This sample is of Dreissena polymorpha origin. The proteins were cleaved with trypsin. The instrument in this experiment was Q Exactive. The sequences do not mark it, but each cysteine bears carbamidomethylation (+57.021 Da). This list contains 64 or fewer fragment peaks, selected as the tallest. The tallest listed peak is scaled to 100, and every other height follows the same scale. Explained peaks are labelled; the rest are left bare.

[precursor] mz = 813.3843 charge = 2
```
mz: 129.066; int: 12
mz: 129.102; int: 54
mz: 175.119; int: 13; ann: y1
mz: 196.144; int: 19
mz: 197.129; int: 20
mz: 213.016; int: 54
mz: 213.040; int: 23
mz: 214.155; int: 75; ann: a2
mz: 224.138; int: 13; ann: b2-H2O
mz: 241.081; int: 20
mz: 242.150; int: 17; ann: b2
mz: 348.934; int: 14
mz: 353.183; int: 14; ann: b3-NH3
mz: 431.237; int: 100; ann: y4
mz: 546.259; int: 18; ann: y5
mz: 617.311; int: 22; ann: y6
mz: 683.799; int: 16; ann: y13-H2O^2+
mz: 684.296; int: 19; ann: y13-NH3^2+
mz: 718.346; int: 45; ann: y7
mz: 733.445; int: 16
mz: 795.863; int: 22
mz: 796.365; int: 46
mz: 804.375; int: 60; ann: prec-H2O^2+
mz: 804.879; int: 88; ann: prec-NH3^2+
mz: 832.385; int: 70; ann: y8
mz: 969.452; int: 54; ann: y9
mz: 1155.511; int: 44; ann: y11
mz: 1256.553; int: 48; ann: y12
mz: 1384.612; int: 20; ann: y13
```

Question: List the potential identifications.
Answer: QIQTGEHNTADANAR (0.99)

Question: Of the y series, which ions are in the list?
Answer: y1, y4, y5, y6, y7, y8, y9, y11, y12 and y13.

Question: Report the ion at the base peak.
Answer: Identity of m/z 431.237: y4 - the last 4 residues (ANAR), charge 1+.

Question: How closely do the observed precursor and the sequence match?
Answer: The calculated m/z equals 813.3850; accordingly, the error equals -0.8 ppm.